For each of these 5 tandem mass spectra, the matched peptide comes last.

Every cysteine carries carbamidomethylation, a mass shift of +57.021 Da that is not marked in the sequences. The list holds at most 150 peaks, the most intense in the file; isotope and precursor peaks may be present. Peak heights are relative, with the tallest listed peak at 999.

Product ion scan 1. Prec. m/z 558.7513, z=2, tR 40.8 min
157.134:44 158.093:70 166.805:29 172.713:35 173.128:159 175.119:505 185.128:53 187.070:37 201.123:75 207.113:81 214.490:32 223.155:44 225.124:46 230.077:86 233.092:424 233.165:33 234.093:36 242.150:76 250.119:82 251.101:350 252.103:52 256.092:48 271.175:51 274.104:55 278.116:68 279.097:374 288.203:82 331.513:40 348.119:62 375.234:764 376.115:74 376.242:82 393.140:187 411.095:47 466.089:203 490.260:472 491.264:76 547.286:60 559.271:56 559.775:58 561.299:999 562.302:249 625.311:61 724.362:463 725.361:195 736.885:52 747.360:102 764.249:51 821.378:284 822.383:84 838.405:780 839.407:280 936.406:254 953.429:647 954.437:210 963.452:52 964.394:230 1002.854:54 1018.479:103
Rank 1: YDNYADSLR [99%]
Modifications: none; Bond coverage: 8 of 8
Assigned peaks: 561.299 = y5; 838.405 = y7; 375.234 = y3; 953.429 = y8; 175.119 = y1; 490.260 = y4; 724.362 = y6; 279.097 = b2; 251.101 = a2; 821.378 = y7-NH3; 839.407 = y7+i; 936.406 = y8-NH3; 562.302 = y5+i; 954.437 = y8+i; 725.361 = y6+i; 393.140 = b3; 173.128 = internal SL-CO; 230.077 = internal DN; 822.383 = y7-NH3+i; 288.203 = y2; 250.119 = internal NY-CO; 491.264 = y4+i; 201.123 = internal SL; 376.115 = b3-NH3; 158.093 = y1-NH3; 278.116 = internal NY; 274.104 = internal ADS; 252.103 = a2+i; 271.175 = y2-NH3; 256.092 = internal ADS-H2O; 187.070 = internal AD

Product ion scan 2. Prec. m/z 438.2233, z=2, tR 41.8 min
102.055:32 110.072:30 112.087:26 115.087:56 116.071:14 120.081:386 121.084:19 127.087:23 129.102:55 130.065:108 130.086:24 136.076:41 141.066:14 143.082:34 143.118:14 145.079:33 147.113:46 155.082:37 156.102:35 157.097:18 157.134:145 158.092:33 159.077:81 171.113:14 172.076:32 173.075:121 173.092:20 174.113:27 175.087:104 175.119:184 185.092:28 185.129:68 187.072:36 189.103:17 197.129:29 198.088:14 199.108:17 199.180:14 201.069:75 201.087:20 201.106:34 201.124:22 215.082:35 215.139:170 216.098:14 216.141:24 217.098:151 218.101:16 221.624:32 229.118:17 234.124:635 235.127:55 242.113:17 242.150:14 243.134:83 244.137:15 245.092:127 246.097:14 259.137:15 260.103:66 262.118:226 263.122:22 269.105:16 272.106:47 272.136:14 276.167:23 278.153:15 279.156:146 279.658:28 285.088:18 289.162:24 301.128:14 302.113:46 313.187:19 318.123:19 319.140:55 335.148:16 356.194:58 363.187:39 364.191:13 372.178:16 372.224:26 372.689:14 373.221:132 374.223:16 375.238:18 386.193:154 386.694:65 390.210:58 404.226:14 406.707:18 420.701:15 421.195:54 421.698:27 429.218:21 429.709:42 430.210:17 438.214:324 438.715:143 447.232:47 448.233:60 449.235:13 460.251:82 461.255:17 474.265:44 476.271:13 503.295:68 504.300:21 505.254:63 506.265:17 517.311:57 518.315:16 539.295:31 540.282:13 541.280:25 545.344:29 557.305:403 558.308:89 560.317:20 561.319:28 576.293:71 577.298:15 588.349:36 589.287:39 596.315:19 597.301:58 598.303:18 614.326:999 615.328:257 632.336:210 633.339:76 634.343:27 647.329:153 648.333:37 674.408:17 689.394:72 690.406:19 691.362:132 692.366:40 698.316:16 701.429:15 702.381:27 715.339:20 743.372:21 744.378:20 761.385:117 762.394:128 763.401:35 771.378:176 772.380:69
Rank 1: NFGPSPTR [99%]
Modifications: none; Bond coverage: 6 of 7
Assigned peaks: 614.326 = y6; 234.124 = a2; 557.305 = y5; 120.081 = imm(F); 615.328 = y6+i; 262.118 = b2; 175.119 = y1; 279.156 = y5^2; 373.221 = y3; 245.092 = b2-NH3; 558.308 = y5+i; 460.251 = y4; 597.301 = y6-NH3; 356.194 = y3-NH3; 235.127 = a2+i; 319.140 = b3; 302.113 = b3-NH3; 429.709 = prec-NH3^2; 155.082 = internal GP; 158.092 = y1-NH3; 221.624 = y4-H2O^2; 539.295 = y5-H2O; 279.658 = y5^2+i; 185.092 = internal PS; 112.087 = imm(R-NH3); 276.167 = y2; 127.087 = internal GP-CO; 263.122 = b2+i; 429.218 = prec-H2O^2; 596.315 = y6-H2O; 121.084 = imm(F)+i; 598.303 = y6-NH3+i; 157.097 = internal PS-CO; 242.113 = internal GPS; 199.108 = internal PT; 430.210 = prec-NH3^2+i; 461.255 = y4+i; 374.223 = y3+i; 259.137 = y2-NH3; 372.689 = y7-NH3^2; 301.128 = b3-H2O; 246.097 = b2-NH3+i; 171.113 = internal PT-CO; 540.282 = y5-NH3

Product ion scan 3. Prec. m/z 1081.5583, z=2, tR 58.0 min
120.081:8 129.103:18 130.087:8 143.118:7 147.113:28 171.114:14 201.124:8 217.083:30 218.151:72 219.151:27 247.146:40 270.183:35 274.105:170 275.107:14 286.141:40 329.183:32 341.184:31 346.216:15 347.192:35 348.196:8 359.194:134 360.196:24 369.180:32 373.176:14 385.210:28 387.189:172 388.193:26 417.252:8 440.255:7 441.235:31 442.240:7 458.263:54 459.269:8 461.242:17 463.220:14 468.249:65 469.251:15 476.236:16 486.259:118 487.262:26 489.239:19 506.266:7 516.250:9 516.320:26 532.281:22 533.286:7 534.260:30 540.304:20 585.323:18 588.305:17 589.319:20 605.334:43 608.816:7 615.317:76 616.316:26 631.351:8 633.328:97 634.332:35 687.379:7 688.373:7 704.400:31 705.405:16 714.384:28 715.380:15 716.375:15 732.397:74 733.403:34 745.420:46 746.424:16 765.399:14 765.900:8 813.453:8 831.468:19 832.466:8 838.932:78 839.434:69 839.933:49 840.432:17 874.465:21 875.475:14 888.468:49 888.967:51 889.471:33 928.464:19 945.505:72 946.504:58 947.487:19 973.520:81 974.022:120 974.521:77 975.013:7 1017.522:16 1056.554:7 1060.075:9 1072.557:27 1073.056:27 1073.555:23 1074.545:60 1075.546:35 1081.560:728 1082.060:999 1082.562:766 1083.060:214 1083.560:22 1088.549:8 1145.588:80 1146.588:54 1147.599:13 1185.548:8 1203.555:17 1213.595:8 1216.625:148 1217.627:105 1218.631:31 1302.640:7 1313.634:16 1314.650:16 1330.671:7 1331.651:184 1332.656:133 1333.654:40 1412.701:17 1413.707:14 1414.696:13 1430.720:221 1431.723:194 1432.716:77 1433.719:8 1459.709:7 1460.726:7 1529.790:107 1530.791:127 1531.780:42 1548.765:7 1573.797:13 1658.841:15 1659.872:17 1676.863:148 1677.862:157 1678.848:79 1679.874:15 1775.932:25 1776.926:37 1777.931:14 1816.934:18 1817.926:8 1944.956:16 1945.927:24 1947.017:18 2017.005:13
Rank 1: TDGLVFVVDAAEAERLEEAK [99%]
Modifications: none; Bond coverage: 18 of 19
Assigned peaks: 1082.060 = prec^2+i; 1082.562 = prec^2+2i; 1081.560 = prec^2; 1430.720 = y13; 1083.060 = prec^2+3i; 1431.723 = y13+i; 1331.651 = y12; 387.189 = b4; 274.105 = b3; 1677.862 = y15+i; 1676.863 = y15; 1216.625 = y11; 359.194 = a4; 1332.656 = y12+i; 1530.791 = y14+i; 974.022 = y18^2+i; 486.259 = b5; 1529.790 = y14; 1217.627 = y11+i; 633.328 = b6; 973.520 = y18^2; 1145.588 = y10; 838.932 = y15^2; 1432.716 = y13+2i; 974.521 = y18^2+2i; 615.317 = b6-H2O; 732.397 = b7; 218.151 = y2; 945.505 = y8; 839.434 = y15^2+i; 468.249 = b5-H2O; 1074.545 = y9; 946.504 = y8+i; 458.263 = a5; 1146.588 = y10+i; 888.967 = y16^2+i; 888.468 = y16^2; 839.933 = y15^2+2i; 745.420 = y6; 605.334 = a6; 286.141 = internal DGL; 247.146 = internal VF; 1333.654 = y12+2i; 1776.926 = y16+i; 634.332 = b6+i; 1075.546 = y9+i; 270.183 = internal GLV; 347.192 = y3; 733.403 = b7+i; 889.471 = y16^2+2i; 329.183 = y3-H2O; 369.180 = b4-H2O; 1218.631 = y11+2i; 704.400 = a7; 217.083 = b2; 147.113 = y1; 385.210 = internal DGLV; 714.384 = b7-H2O; 1072.557 = prec-H2O^2; 219.151 = internal VF-CO; 1073.056 = prec-H2O^2+i; 388.193 = b4+i; 616.316 = b6-H2O+i; 487.262 = b5+i; 1775.932 = y16; 360.196 = a4+i; 1073.555 = prec-H2O^2+2i; 874.465 = y7; 589.319 = y5; 831.468 = b8; 129.103 = y1-H2O; 840.432 = y15^2+3i; 461.242 = internal FVVD; 1412.701 = y13-H2O; 705.405 = a7+i; 746.424 = y6+i; 1944.956 = b18; 476.236 = y4; 1017.522 = b10; 1313.634 = y12-H2O; 346.216 = internal VFV; 1658.841 = y15-H2O; 469.251 = b5-H2O+i; 1413.707 = y13-H2O+i; 875.475 = y7+i; 171.114 = internal GL; 1777.931 = y16+2i; 275.107 = b3+i; 765.399 = y14^2; 1147.599 = y10+2i; 1573.797 = b15; 813.453 = b8-H2O; 765.900 = y14^2+i; 201.124 = y2-NH3; 1433.719 = y13+3i; 348.196 = y3+i; 417.252 = internal GLVF; 832.466 = b8+i; 459.269 = a5+i; 130.087 = y1-NH3; 120.081 = imm(F); 143.118 = internal GL-CO; 608.816 = y11^2

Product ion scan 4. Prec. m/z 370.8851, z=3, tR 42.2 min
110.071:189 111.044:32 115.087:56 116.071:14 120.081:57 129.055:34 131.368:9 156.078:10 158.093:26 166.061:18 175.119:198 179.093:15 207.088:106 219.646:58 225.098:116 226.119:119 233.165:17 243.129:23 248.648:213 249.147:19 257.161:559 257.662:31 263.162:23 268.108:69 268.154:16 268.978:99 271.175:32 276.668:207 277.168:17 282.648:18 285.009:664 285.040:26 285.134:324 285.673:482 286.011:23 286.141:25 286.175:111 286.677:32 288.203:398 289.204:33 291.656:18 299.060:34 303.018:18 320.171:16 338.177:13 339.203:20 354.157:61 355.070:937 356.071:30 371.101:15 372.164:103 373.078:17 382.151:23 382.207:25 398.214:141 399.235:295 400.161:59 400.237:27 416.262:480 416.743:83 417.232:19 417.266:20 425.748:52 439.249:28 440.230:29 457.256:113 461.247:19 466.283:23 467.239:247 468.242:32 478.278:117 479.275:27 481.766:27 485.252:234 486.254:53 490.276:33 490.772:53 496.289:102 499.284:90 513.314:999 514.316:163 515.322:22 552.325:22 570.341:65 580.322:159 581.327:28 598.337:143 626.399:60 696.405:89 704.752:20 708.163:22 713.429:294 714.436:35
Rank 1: LFHSLPQLR [99%]
Modifications: none; Bond coverage: 8 of 8
Assigned peaks: 513.314 = y4; 257.161 = y4^2; 416.262 = y3; 288.203 = y2; 285.134 = internal FH; 399.235 = y3-NH3; 713.429 = y6; 467.239 = b4-H2O; 485.252 = b4; 248.648 = y4-NH3^2; 175.119 = y1; 110.071 = imm(H); 514.316 = y4+i; 580.322 = b5-H2O; 598.337 = b5; 398.214 = b3; 226.119 = internal PQ; 225.098 = internal HS; 457.256 = a4; 207.088 = internal HS-H2O; 372.164 = internal FHS; 496.289 = y4-NH3; 499.284 = y8^2; 696.405 = y6-NH3; 416.743 = y7-H2O^2; 570.341 = a5; 354.157 = internal FHS-H2O; 626.399 = y5; 120.081 = imm(F); 486.254 = b4+i; 490.772 = y8-NH3^2; 425.748 = y7^2; 714.436 = y6+i; 289.204 = y2+i; 490.276 = y8-H2O^2; 468.242 = b4-H2O+i; 271.175 = y2-NH3; 257.662 = y4^2+i; 581.327 = b5-H2O+i; 400.237 = y3-NH3+i; 158.093 = y1-NH3; 243.129 = b4^2; 515.322 = y4+2i; 417.266 = y3+i; 339.203 = internal LPQ; 249.147 = y4-NH3^2+i; 417.232 = y7-NH3^2; 233.165 = a2

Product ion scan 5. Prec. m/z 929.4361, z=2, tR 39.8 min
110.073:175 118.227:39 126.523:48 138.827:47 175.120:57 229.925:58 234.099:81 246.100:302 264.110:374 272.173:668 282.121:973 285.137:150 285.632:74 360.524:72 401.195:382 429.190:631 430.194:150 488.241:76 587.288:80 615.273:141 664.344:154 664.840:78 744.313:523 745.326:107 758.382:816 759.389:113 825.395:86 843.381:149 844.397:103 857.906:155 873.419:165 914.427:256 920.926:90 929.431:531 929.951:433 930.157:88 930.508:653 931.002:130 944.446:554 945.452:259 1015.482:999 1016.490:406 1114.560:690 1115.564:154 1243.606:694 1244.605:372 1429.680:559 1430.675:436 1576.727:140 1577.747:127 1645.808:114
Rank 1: GSHFWEVAADGNVSEPR [99%]
Modifications: none; Bond coverage: 11 of 16
Assigned peaks: 1015.482 = y10; 282.121 = b3; 758.382 = y7; 1243.606 = y12; 1114.560 = y11; 272.173 = y2; 429.190 = b4; 1429.680 = y13; 944.446 = y9; 929.431 = prec^2; 744.313 = b6; 1430.675 = y13+i; 1016.490 = y10+i; 401.195 = a4; 264.110 = b3-H2O; 1244.605 = y12+i; 945.452 = y9+i; 914.427 = b8; 110.073 = imm(H); 873.419 = y8; 1115.564 = y11+i; 430.194 = internal NVSE; 285.137 = internal HF; 843.381 = b7; 615.273 = b5; 1576.727 = y14; 759.389 = y7+i; 920.926 = prec-NH3^2; 488.241 = y4; 175.120 = y1

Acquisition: The sample comes from Homo sapiens. Protein digestion was performed with trypsin. Acquired with HCD fragmentation.